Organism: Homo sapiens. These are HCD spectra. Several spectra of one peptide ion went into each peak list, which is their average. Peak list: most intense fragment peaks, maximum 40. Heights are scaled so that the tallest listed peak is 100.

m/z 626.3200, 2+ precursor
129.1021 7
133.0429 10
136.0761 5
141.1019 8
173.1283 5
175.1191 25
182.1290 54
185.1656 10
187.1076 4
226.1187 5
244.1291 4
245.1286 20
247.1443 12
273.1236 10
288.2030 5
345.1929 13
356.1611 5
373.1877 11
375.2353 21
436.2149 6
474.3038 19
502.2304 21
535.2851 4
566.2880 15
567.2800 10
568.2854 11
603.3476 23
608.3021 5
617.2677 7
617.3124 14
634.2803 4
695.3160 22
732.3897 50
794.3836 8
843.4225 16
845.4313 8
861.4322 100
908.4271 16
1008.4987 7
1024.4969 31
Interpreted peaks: 175.12 (y1+); 375.24 (y3+); 474.30 (y4+); 603.35 (y5+); 732.39 (y6+); 861.43 (y7+); 1024.50 (y8+); 843.42 (y7-H2O+); 617.31 (precursor-H2O++); 136.08 (imm Y)
Shortlist:
1. ARYEEEVLSR	0.99
Formula: C53H86N16O19
Share of listed intensity explained: 48%
Source protein: Neurofilament light polypeptide (NEFL, P07196)
Order not fixed by the main ion series: A1-R2, L8-S9